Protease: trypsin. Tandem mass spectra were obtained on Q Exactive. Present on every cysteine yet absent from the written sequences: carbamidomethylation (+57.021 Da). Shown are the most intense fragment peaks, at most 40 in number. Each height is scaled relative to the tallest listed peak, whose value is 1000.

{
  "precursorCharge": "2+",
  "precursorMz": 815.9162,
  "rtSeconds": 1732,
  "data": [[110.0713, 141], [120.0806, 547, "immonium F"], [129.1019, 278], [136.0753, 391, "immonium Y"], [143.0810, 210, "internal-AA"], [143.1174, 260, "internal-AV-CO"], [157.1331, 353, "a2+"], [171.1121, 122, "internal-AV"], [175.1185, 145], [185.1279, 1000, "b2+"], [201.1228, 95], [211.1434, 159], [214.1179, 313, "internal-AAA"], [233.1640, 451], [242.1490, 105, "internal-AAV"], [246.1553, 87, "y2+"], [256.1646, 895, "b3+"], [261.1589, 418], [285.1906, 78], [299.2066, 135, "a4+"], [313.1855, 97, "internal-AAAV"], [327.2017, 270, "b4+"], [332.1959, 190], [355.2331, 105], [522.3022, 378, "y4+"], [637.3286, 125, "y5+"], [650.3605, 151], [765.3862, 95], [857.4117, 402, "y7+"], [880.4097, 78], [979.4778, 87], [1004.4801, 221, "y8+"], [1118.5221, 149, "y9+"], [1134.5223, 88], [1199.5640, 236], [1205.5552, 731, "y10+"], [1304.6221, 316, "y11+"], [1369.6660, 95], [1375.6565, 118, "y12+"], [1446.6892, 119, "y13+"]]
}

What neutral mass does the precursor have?
The value is 1629.818 Da, the product of (m/z − 1.00728) and 2.

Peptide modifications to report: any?
No, nothing to report.

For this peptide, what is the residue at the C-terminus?
A = alanine.

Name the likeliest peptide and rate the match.
LAAAVSNFGYDLYRA
Probability correct: 99%

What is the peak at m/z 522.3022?
m/z 522.3022 is labelled y4+, which refers to the last 4 residues (LYRA), charge 1+.

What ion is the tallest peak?
The signal at m/z 185.1279 corresponds to b2+, namely the first 2 residues (LA), charge 1+.

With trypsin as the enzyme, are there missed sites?
1, namely after R14.